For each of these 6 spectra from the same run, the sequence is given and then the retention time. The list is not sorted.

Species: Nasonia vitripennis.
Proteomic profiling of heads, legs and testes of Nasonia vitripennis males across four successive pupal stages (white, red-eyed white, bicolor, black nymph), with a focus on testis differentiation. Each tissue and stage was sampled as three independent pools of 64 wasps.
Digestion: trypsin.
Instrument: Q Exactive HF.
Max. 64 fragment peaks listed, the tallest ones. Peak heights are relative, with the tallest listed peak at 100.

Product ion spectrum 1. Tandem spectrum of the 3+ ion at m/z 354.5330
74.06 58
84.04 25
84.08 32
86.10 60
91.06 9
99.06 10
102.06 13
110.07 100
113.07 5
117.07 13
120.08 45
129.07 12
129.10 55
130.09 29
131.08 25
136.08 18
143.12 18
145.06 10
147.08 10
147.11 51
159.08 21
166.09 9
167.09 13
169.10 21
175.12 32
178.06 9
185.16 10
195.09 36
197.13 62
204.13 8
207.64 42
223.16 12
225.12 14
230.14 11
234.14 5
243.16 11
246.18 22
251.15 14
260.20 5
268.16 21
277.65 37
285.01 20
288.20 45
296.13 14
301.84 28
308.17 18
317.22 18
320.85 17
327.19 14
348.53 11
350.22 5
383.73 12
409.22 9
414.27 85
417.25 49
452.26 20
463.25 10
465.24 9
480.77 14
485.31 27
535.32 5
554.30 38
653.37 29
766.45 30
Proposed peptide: TGHLVHELR - 0.99
Assignments: 74.06 (a(1)); 84.04 (Imm-E-H2O); 86.10 (Imm-L/I); 102.06 (Imm-E); 110.07 (Imm-H); 131.08 (a(2)); 159.08 (b(2)); 167.09 (internal GH-CO); 175.12 (y(1)); 195.09 (internal GH); 223.16 (internal HL-CO); 251.15 (internal HL); 277.65 (y(4)²⁺); 288.20 (y(2)); 296.13 (b(3)); 301.84 (y(7)³⁺); 308.17 (internal GHL); 320.85 (y(8)³⁺); 327.19 (y(5)²⁺); 348.53 (precursor-H2O³⁺); 350.22 (internal HLV); 383.73 (y(6)²⁺); 409.22 (b(4)); 417.25 (y(3)); 452.26 (y(7)²⁺); 480.77 (y(8)²⁺); 554.30 (y(4)); 653.37 (y(5)); 766.45 (y(6))
RT (min): 22.8

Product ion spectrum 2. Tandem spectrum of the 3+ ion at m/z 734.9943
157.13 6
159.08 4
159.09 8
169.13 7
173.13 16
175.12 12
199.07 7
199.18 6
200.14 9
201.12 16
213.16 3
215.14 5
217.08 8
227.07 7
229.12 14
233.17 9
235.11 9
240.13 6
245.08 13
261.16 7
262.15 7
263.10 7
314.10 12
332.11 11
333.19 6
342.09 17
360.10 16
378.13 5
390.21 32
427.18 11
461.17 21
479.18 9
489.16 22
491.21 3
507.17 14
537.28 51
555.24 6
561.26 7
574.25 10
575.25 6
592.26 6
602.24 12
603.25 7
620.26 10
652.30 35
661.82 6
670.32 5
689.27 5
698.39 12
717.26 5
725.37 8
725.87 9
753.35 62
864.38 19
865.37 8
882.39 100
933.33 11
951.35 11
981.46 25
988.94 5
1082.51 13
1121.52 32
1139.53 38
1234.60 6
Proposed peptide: EDDFIDESIGTVETDFGASR - 0.99
Assignments: 159.08 (internal GT); 173.13 (internal SI-CO); 175.12 (y(1)); 201.12 (internal SI); 217.08 (a(2)); 227.07 (b(2)-H2O); 229.12 (internal ID); 233.17 (internal FI-CO); 235.11 (internal DF-CO); 245.08 (b(2)); 261.16 (internal FI); 262.15 (y(2)); 263.10 (internal DF); 332.11 (a(3)); 333.19 (y(3)); 342.09 (b(3)-H2O); 360.10 (b(3)); 378.13 (internal DDF); 390.21 (y(4)); 479.18 (a(4)); 489.16 (b(4)-H2O); 491.21 (internal DDFI); 507.17 (b(4)); 537.28 (y(5)); 561.26 (y(11)-H2O²⁺); 592.26 (a(5)); 602.24 (b(5)-H2O); 620.26 (b(5)); 652.30 (y(6)); 670.32 (y(13)²⁺); 753.35 (y(7)); 864.38 (y(8)-H2O); 865.37 (y(8)-NH3); 882.39 (y(8)); 951.35 (b(8)); 981.46 (y(9)); 1082.51 (y(10)); 1121.52 (y(11)-H2O); 1139.53 (y(11)); 1234.60 (y(12)-H2O)
RT (min): 86.7

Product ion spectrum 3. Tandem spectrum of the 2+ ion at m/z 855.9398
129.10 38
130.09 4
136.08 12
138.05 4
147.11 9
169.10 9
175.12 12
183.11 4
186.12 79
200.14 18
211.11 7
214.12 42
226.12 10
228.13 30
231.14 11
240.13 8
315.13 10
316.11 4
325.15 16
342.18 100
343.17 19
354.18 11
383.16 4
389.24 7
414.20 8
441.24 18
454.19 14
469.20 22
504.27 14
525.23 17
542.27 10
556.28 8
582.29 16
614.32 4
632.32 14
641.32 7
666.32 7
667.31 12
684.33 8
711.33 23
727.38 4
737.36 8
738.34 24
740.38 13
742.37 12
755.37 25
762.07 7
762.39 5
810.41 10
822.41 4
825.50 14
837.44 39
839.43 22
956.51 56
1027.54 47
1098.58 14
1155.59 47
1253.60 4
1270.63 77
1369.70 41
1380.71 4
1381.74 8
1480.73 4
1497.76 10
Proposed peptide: NVQVN[+0.9840]GAAVPQQDLEK - 0.98
Assignments: 129.10 (y(1)-H2O); 130.09 (y(1)-NH3); 147.11 (y(1)); 186.12 (a(2)); 200.14 (internal VQ-CO); 214.12 (b(2)); 226.12 (internal PQ); 228.13 (internal VQ); 315.13 (internal N[+0.9840]GAA); 325.15 (b(3)-NH3); 342.18 (b(3)); 354.18 (internal PQQ); 389.24 (y(3)); 441.24 (b(4)); 469.20 (internal PQQD); 504.27 (y(4)); 556.28 (b(5)); 582.29 (internal PQQDL); 614.32 (y(5)-H2O); 632.32 (y(5)); 666.32 (b(7)-H2O); 684.33 (b(7)); 711.33 (internal PQQDLE); 737.36 (b(8)-H2O); 738.34 (b(8)-NH3); 740.38 (y(14)-H2O²⁺); 742.37 (y(6)-H2O); 755.37 (b(8)); 839.43 (y(7)-H2O); 956.51 (y(8)); 1027.54 (y(9)); 1098.58 (y(10)); 1155.59 (y(11)); 1253.60 (y(12)-NH3); 1270.63 (y(12)); 1369.70 (y(13)); 1480.73 (y(14)-NH3); 1497.76 (y(14))
RT (min): 44.9

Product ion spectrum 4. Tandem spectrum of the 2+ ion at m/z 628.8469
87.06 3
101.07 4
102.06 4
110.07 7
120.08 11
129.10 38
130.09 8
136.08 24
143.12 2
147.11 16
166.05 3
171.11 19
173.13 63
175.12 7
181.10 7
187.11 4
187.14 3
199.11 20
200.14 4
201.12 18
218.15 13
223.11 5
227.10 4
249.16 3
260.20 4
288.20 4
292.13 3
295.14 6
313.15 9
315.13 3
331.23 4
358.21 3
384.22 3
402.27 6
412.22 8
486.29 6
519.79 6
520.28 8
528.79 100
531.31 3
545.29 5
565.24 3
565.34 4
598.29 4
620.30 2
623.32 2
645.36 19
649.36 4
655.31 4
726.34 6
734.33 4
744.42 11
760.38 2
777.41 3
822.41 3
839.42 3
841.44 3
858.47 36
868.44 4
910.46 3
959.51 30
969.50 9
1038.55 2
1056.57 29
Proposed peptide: SLPTNVNEALAK - 0.99
Assignments: 87.06 (Imm-N); 102.06 (Imm-E); 129.10 (y(1)-H2O); 130.09 (y(1)-NH3); 147.11 (y(1)); 171.11 (internal PT-CO); 173.13 (a(2)); 181.10 (internal PT-H2O); 199.11 (internal PT); 200.14 (y(2)-H2O); 201.12 (b(2)); 218.15 (y(2)); 295.14 (internal PTN-H2O); 313.15 (internal PTN); 315.13 (internal NEA); 331.23 (y(3)); 402.27 (y(4)); 412.22 (internal PTNV); 519.79 (y(10)-H2O²⁺); 520.28 (y(10)-NH3²⁺); 528.79 (y(10)²⁺); 531.31 (y(5)); 645.36 (y(6)); 655.31 (internal PTNVNE); 744.42 (y(7)); 841.44 (y(8)-NH3); 858.47 (y(8)); 959.51 (y(9)); 1038.55 (y(10)-H2O); 1056.57 (y(10))
RT (min): 47.4

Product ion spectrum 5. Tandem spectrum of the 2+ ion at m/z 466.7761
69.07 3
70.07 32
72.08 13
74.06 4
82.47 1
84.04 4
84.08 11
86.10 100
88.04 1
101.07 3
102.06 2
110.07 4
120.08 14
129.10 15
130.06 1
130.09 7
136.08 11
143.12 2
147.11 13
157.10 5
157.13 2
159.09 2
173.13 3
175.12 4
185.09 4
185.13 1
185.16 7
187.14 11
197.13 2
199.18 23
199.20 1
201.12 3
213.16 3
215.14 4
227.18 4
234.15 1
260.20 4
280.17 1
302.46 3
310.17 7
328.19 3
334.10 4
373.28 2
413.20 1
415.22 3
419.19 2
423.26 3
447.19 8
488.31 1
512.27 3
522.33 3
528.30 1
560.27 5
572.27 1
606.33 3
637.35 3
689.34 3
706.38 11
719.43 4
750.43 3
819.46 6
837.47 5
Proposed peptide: IIW[+31.9898]DLIK - 0.90
Assignments: 84.08 (Imm-K-NH3); 86.10 (Imm-L/I); 88.04 (Imm-D); 129.10 (y(1)-H2O); 130.09 (y(1)-NH3); 147.11 (y(1)); 159.09 (Imm-W); 199.18 (a(2)); 227.18 (b(2)); 260.20 (y(2)); 334.10 (internal W[+31.9898]D); 373.28 (y(3)); 447.19 (internal IW[+31.9898]D); 488.31 (y(4)); 560.27 (b(4)); 689.34 (y(5)-NH3); 706.38 (y(5)); 819.46 (y(6))
RT (min): 71.7

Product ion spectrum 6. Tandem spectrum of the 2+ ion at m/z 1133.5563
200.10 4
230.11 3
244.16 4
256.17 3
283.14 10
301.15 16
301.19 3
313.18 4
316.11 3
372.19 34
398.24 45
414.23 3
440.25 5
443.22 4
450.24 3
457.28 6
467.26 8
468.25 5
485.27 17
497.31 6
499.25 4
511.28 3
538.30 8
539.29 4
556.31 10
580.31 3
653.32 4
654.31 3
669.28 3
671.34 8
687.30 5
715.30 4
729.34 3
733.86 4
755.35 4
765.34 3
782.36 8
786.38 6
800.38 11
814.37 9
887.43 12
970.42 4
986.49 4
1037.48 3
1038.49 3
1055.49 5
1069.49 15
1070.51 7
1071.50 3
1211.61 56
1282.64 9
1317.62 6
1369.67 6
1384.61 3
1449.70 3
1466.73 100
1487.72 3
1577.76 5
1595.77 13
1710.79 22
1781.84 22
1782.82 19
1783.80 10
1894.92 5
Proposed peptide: ATQALADEPSAPQVTC[+57.0215]EVPGPK - 0.99
Assignments: 200.10 (internal QA); 230.11 (internal TQ); 244.16 (y(2)); 256.17 (internal ALA); 283.14 (b(3)-H2O); 301.15 (b(3)); 301.19 (y(3)); 313.18 (internal QAL); 316.11 (internal ADE); 372.19 (b(4)); 398.24 (y(4)); 414.23 (internal TQAL); 457.28 (a(5)); 467.26 (b(5)-H2O); 485.27 (b(5)); 497.31 (y(5)); 538.30 (b(6)-H2O); 556.31 (b(6)); 580.31 (internal PSAPQV); 653.32 (b(7)-H2O); 654.31 (b(7)-NH3); 671.34 (b(7)); 715.30 (internal PQVTC[+57.0215]E); 733.86 (y(14)²⁺); 782.36 (b(8)-H2O); 786.38 (y(7)); 800.38 (b(8)); 887.43 (y(8)); 986.49 (y(9)); 1055.49 (b(11)); 1211.61 (y(11)); 1282.64 (y(12)); 1369.67 (y(13)); 1449.70 (y(14)-NH3); 1466.73 (y(14)); 1577.76 (y(15)-H2O); 1595.77 (y(15)); 1710.79 (y(16)); 1781.84 (y(17)); 1894.92 (y(18))
RT (min): 54.6